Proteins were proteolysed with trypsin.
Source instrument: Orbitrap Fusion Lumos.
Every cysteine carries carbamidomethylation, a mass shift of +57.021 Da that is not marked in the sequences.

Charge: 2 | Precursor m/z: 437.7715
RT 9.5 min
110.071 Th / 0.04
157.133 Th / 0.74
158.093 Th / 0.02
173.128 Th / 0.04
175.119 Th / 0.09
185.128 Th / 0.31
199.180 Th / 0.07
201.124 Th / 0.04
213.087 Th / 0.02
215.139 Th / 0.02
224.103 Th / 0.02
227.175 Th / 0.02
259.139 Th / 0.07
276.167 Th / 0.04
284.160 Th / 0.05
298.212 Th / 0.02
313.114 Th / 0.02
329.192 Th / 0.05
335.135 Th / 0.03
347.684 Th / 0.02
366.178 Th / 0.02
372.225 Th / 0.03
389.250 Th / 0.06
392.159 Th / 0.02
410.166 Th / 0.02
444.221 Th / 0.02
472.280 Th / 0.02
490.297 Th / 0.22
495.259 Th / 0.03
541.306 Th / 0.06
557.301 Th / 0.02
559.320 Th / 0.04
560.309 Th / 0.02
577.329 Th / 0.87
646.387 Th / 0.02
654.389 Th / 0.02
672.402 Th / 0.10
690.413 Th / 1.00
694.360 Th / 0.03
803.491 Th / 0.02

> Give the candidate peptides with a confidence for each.
- ALLSTLTR | 0.99

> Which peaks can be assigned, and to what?
a2 (157.13), y1-NH3 (158.09), internal-LS-CO (173.13), y1 (175.12), b2 (185.13), internal-LL-CO (199.18), internal-LS (201.12), internal-TL (215.14), internal-LL (227.18), y2-NH3 (259.14), y2 (276.17), b3 (298.21), y3-NH3 (372.23), y3 (389.25), y4 (490.30), y5-H2O (559.32), y5-NH3 (560.31), y5 (577.33), y6-H2O (672.40), y6 (690.41), y7 (803.49)

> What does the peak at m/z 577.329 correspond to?
m/z 577.329 is due to y5, that is, the last 5 residues (STLTR), charge 1+.

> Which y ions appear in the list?
y1, y2, y3, y4, y5, y6 and y7.